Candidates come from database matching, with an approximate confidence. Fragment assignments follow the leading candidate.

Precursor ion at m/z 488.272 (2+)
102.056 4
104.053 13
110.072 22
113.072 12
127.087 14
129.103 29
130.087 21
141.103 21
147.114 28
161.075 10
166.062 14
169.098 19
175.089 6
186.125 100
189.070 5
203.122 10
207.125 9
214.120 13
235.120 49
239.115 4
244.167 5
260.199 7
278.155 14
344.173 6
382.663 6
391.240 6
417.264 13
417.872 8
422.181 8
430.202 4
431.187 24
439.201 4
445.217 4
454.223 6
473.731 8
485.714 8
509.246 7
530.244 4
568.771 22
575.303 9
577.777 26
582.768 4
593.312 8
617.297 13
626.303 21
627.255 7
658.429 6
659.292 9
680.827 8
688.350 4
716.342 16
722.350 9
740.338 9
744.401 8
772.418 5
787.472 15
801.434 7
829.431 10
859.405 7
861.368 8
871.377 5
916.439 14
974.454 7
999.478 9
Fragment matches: 102.056 E immonium, 104.053 M immonium, 129.103 y_1-H2O, 130.087 y_1-NH3, 147.114 y_1, 161.075 a_2, 189.070 b_2, 260.199 y_2, 658.429 y_5, 688.350 a_6, 716.342 b_6, 787.472 y_6, 801.434 a_7, 829.431 b_7
Leading candidate: GMELREIK
Conf.: confident
Modifications: none
Theoretical neutral mass: 974.5219 Da
Intensity explained: 22%
Bonds covered: 4 of 7
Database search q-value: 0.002
Peptide ends: one end was not made by the enzyme

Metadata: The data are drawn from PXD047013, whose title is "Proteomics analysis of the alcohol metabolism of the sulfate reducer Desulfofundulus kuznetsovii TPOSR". In terms of species, the sample is from Desulfofundulus sp. TPOSR. Conditions of this sample: strain: TPOSR (DSM 110707); genome: GCF_011393055.1; material: cells; treatment: methanol (20 mM) as electron donor; time: mid-exponential phase. The digestion used trypsin. The fragmentation method was HCD, and the measurements were made on Orbitrap Exploris 480.